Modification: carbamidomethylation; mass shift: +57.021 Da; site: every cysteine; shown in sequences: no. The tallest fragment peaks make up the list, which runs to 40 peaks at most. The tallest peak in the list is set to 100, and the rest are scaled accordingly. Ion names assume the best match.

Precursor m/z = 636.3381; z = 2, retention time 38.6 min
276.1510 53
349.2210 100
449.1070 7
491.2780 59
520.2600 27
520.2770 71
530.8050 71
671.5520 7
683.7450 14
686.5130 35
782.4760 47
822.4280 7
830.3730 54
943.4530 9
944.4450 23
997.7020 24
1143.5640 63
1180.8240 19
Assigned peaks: 276.1510 (y2+), 520.2770 (y4+), 830.3730 (y6+), 943.4530 (y7+), 1143.5640 (y9+)
Top hit: KVTIM[Oxidation]YPFEK
Match probability: 99%
Could also be: -
Error: -1.2 ppm | Matched intensity: 36% | Bonds covered: 5 of 9 | From protein: NADH:ubiquinone oxidoreductase subunit 8 (CHLRE_12g496750v5, Q6V9B1) | Location: 100-109 | Precursor neutral mass: 1270.662 Da | Residues the ladder does not order: V2-T3, M5-Y6, P7-F8, E9-K10

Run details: The sample material stems from Chlamydomonas reinhardtii. The study asks how mitochondrial complex I, including the ferredoxin bridge and carbonic anhydrase domain, is assembled in Chlamydomonas reinhardtii, focusing on the assembly factor NDUFAF3. Mitochondria from a strain with C-terminally 3xFLAG-tagged NDUFAF3 were used for anti-FLAG immunoprecipitations, compared with wild-type mitochondria. Protein G immunoprecipitations with or without TYKY antibodies were also run, and interacting proteins were identified by mass spectrometry. Recorded for this sample: material: purified mitochondria; extract: immunoprecipitation eluate. The peptides result from digestion with trypsin. For these measurements the instrument was Q Exactive.